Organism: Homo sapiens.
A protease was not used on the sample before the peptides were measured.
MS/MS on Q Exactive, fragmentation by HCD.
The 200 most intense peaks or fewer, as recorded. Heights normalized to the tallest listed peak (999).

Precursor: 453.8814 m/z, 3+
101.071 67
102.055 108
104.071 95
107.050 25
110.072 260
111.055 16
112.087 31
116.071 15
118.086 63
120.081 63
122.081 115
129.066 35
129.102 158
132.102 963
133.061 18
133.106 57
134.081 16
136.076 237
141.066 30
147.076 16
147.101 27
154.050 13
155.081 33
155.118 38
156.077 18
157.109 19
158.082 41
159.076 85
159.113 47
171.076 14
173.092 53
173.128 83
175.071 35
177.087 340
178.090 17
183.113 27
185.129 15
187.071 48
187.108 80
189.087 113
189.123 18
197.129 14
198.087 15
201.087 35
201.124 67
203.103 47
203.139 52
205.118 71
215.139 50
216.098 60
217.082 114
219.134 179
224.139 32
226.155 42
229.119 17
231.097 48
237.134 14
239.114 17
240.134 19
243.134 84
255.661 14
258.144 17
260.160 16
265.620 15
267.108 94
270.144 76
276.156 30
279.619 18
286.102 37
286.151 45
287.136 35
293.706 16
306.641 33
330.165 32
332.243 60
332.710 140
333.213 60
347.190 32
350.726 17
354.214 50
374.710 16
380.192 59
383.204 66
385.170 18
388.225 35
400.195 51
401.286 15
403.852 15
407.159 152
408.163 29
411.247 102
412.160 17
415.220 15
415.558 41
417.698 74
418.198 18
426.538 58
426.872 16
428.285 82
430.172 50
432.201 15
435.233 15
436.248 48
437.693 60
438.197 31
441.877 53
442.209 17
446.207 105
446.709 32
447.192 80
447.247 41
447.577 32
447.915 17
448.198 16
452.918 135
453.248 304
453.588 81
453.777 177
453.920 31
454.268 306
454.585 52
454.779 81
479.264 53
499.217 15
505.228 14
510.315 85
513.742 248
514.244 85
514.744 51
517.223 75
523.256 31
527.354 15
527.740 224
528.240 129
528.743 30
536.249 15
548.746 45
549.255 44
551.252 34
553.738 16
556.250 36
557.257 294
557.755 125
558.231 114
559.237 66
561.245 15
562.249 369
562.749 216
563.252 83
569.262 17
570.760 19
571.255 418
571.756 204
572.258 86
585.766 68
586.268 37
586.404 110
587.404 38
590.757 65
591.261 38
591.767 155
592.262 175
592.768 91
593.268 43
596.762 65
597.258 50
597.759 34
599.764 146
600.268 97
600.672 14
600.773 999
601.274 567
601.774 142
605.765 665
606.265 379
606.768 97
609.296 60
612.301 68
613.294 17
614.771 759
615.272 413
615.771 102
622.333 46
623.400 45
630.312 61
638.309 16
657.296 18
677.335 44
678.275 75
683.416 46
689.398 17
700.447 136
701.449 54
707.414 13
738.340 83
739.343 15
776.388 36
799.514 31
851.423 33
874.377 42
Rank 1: RENYDRGYSSL
Match probability: 0.99
Mods: none
Molecular formula: C57H86N18O21
Theoretical neutral mass: 1358.6215 Da
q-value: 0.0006
Protein: Probable ATP-dependent RNA helicase DDX5 (DDX5, P17844)
Neutral mass: 1358.622 Da
Annotated peaks: 102.055 Imm-E; 112.087 Imm-R-NH3; 132.102 y(1); 133.106 y(1) isotope; 136.076 Imm-Y; 201.124 y(2)-H2O; 219.134 y(2); 286.151 b(2); 400.195 b(3); 407.159 ENY internal; 408.163 ENY internal isotope; 417.698 b(6)++; 418.198 b(6)++ isotope; 437.693 b(7)-NH3++; 438.197 b(7)-NH3++ isotope; 446.207 b(7)++; 446.709 b(7)++ isotope; 527.740 b(8)++; 528.240 b(8)++ isotope; 528.743 b(8)++ 2nd isotope; 562.249 b(9)-H2O++; 562.749 b(9)-H2O++ isotope; 563.252 b(9)-H2O++ 2nd isotope; 571.255 b(9)++; 571.756 b(9)++ isotope; 572.258 b(9)++ 2nd isotope; 605.765 b(10)-H2O++; 606.265 b(10)-H2O++ isotope; 606.768 b(10)-H2O++ 2nd isotope; 614.771 b(10)++; 615.272 b(10)++ isotope; 615.771 b(10)++ 2nd isotope; 874.377 b(7)-NH3
Further peaks fit a co-eluting peptide: HEYQVNGKRIL, charge 3, m/z 452.92; its peaks: 267.108 b(2); 401.286 y(3); 430.172 b(3); 558.231 b(4); 586.404 y(5); 657.296 b(5); 700.447 y(6); 799.514 y(7)